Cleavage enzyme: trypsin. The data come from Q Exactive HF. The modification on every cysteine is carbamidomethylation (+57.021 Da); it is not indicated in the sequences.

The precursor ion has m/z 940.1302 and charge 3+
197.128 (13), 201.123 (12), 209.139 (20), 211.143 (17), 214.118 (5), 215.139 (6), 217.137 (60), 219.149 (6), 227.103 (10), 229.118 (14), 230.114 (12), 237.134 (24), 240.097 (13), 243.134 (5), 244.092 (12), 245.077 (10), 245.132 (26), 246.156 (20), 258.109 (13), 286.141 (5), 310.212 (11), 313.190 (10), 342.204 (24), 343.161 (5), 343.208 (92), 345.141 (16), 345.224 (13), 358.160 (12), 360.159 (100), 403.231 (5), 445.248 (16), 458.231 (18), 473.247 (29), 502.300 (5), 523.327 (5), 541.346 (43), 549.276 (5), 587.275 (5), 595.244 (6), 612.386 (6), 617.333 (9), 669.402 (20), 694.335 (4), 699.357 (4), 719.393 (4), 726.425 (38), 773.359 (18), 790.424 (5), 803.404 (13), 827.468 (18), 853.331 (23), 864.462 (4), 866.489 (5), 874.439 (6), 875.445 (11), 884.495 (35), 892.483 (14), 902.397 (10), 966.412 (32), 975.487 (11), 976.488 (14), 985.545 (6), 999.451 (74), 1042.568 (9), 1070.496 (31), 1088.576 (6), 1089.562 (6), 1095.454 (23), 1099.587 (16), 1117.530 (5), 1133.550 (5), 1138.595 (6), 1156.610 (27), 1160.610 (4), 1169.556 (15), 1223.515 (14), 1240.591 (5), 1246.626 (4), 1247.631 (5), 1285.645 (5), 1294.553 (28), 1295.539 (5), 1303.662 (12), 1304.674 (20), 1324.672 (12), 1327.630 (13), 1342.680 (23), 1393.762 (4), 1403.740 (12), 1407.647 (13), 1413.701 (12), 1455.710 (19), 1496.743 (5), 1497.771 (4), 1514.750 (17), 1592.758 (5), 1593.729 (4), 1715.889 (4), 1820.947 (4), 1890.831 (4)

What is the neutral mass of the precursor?
The value is 2817.369 Da, the product of (m/z − 1.00728) and 3.

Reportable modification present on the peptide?
No.

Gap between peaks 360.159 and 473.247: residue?
That is a gap of 113.088, so it matches leucine or isoleucine (L/I) (residue mass 113.084).

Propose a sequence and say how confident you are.
MLDLIDELSPVHGASAVAPEWEDPAR (almost certain)

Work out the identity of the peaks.
m/z 246.156: y2
m/z 343.208: y3
m/z 458.231: y4
m/z 587.275: y5
m/z 773.359: y6
m/z 902.397: y7
m/z 999.451: y8
m/z 1070.496: y9
m/z 1169.556: y10
m/z 1240.591: y11
m/z 1327.630: y12
m/z 1455.710: y14
m/z 1592.758: y15
m/z 245.132: b2
m/z 360.159: b3
m/z 473.247: b4
m/z 217.137: a2
m/z 445.248: a4
m/z 230.114: int. ASA
m/z 342.204: int. LDL
m/z 358.160: int. IDE
m/z 549.276: int. PVHGAS
Apparently also in the isolation window: HVVDDKVVPIVGGVVGSALTAWDVANAK, charge 3, m/z 939.52; its peaks: b2 237.134, y4 403.231, y5 502.300, y7 803.404, y8 874.439, b8 892.483, y9 975.487, y10 1088.576, y13 1303.662